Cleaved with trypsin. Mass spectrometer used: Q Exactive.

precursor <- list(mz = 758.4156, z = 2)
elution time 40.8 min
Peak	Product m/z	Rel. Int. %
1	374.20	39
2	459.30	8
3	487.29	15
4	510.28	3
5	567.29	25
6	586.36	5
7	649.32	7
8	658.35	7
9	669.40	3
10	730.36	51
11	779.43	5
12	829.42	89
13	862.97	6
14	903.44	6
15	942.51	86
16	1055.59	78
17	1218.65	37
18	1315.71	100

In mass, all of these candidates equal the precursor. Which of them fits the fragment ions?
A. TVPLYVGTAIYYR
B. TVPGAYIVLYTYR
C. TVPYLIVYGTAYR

C, which is TVPYLIVYGTAYR. Number of matched b and y ions: 4 for A, 3 for B and 7 for C.

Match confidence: 0.99
Marked peaks: 567.29 = y5 | 730.36 = y6 | 829.42 = y7 | 942.51 = y8 | 1055.59 = y9 | 1218.65 = y10 | 1315.71 = y11 | 669.40 = b6-18 | 487.29 = internal-PYLI | 586.36 = internal-PYLIV